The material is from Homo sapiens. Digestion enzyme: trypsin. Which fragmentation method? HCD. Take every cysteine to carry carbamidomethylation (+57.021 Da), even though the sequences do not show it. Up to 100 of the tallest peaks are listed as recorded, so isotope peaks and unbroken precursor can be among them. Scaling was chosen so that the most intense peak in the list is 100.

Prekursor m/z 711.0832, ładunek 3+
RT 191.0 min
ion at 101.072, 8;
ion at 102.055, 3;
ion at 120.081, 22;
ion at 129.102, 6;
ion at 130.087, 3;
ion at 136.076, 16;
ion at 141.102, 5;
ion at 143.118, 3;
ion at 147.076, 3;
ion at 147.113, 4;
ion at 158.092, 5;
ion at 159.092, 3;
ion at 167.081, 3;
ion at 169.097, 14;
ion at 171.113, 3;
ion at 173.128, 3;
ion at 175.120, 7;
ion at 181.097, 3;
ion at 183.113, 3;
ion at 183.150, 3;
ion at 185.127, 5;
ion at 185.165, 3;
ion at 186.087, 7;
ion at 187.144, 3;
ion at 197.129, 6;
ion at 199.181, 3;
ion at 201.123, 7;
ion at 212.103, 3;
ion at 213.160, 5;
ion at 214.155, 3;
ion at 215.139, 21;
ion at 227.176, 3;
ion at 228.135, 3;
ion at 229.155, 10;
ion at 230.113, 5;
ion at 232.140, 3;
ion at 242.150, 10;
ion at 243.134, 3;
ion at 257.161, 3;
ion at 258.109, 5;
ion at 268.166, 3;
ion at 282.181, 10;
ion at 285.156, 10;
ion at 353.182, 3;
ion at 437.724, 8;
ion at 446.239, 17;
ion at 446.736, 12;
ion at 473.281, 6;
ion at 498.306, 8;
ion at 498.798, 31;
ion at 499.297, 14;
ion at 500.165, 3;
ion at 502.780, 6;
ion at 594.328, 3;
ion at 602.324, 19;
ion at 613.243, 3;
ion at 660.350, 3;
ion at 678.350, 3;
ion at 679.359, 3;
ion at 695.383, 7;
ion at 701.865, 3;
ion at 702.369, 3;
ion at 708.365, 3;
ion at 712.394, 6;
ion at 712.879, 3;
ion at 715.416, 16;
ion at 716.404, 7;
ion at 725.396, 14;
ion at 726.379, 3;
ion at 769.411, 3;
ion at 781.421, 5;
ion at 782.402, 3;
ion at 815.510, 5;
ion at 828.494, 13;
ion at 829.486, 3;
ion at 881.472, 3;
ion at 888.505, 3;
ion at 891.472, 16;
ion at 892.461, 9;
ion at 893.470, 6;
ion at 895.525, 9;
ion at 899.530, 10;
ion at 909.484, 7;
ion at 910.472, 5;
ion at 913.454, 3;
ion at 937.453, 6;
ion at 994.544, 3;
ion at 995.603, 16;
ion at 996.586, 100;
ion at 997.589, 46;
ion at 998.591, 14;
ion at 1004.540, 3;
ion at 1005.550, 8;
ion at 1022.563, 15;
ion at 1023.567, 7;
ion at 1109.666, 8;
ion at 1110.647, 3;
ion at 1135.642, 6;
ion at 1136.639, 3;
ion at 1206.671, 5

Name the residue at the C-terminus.
R = arginine.

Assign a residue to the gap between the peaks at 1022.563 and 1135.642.
The distance between the peaks is 113.079, which fits the residue mass of leucine or isoleucine (L/I), 113.084.

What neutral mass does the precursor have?
The expression (m/z − 1.00728) × 3 evaluates to 2130.228 Da.

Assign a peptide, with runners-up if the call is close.
1. QIIQQNPSLLPALLQ[Deamidated]QIGR: 95%

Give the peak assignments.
{"101.072": "a1", "141.102": "internal PA-CO", "143.118": "internal IG-CO", "158.092": "y1-NH3", "169.097": "internal PA", "171.113": "internal IG", "173.128": "internal SL-CO", "175.120": "y1", "183.113": "internal SL-H2O", "185.127": "internal AL", "199.181": "internal II-CO", "201.123": "internal SL", "212.103": "internal NP", "214.155": "a2", "215.139": "internal LQ[Deamidated]-CO", "227.176": "internal II", "230.113": "internal Q[Deamidated]Q-CO", "232.140": "y2", "242.150": "b2", "243.134": "internal LQ[Deamidated]", "258.109": "internal Q[Deamidated]Q", "282.181": "internal LPA", "473.281": "y4", "498.798": "y9(2+)", "499.297": "y9(2+) M+1", "594.328": "b5-NH3", "602.324": "y5", "708.365": "b6-NH3", "715.416": "y6", "725.396": "b6", "828.494": "y7", "891.472": "b8-H2O", "892.461": "b8-NH3", "893.470": "b8-NH3 M+1", "899.530": "y8", "909.484": "b8", "996.586": "y9", "997.589": "y9 M+1", "998.591": "y9 M+2", "1004.540": "b9-H2O", "1005.550": "b9-NH3", "1022.563": "b9", "1023.567": "b9 M+1", "1109.666": "y10", "1135.642": "b10", "1136.639": "b10 M+1"}